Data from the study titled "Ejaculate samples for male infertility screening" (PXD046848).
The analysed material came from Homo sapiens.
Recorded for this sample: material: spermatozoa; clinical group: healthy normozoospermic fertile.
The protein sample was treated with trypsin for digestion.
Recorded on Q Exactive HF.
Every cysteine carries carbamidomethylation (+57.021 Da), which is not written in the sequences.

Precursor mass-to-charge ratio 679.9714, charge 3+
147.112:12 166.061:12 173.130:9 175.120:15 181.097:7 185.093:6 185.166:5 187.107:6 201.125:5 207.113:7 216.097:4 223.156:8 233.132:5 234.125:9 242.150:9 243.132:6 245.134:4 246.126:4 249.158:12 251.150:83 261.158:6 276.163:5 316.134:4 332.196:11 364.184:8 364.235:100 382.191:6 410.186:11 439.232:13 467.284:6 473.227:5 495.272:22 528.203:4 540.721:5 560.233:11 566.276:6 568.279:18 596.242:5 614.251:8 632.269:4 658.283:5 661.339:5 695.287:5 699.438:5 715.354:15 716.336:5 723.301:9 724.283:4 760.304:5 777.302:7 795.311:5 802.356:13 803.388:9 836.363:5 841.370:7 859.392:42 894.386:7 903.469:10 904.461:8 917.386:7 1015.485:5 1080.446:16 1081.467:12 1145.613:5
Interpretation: YCVHYLEDVGSFEYTR, probability 99%
Mods: only the fixed ones | Elemental formula: C92H128N22O29S | Backbone bonds with an ion: 10 of 15 | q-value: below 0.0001 | Protein match: Geranylgeranyl pyrophosphate synthase (GGPS1, O95749) | Residues: 246-261 | Species: Homo sapiens | Precursor neutral mass: 2036.892 Da
Fragment ions: 175.12 y1, 276.16 y2, 439.23 y3, 540.72 b8^2+, 560.23 b4, 568.28 y4, 715.35 y5, 723.30 b5, 836.36 b6, 841.37 y7-H2O, 859.39 y7, 1080.45 b8